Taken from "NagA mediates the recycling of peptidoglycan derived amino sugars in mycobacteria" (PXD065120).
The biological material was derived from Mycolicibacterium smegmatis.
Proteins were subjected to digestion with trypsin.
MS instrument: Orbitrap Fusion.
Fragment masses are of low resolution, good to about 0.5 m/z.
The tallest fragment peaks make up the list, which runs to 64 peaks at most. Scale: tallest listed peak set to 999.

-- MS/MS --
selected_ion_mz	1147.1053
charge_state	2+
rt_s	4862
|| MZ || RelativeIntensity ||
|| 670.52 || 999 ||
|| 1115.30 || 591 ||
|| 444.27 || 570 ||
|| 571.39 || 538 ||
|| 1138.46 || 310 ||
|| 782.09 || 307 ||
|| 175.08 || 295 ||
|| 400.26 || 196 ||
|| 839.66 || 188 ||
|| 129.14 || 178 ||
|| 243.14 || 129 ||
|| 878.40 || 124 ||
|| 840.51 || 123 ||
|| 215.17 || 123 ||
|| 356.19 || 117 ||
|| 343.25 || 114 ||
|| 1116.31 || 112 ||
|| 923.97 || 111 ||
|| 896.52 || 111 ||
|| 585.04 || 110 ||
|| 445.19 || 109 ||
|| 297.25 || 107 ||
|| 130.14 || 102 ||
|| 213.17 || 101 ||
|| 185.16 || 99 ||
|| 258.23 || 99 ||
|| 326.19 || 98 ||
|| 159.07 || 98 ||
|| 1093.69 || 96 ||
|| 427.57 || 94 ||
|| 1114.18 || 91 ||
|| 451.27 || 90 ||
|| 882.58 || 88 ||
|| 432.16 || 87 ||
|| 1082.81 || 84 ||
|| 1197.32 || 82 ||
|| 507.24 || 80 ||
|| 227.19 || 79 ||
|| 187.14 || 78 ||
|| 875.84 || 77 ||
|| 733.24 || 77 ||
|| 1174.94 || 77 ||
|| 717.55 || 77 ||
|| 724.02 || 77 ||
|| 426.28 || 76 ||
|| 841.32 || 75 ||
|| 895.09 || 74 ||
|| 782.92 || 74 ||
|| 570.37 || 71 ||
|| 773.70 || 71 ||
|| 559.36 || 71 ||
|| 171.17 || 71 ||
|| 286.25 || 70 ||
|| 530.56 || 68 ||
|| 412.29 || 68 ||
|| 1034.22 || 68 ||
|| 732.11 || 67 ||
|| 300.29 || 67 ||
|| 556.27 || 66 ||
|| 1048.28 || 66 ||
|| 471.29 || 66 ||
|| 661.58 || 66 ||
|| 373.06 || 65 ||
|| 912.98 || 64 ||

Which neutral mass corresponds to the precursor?
From (m/z − 1.00728) × 2 we get 2292.196 Da.

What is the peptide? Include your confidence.
ELLIAIGEDPEREGLVDTPAR
Match confidence: 99%

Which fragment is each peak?
670.52,y12 2+
444.27,y4
1138.46,precursor-H2O 2+
175.08,y1
839.66,b8
243.14,b2
840.51,b8 isotope
215.17,a2
356.19,b3
343.25,y3
445.19,y4 isotope
326.19,y3-NH3
451.27,b4-H2O
1082.81,y20 2+
426.28,y4-H2O
559.36,y5
912.98,y17 2+

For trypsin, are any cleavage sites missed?
1: after R12.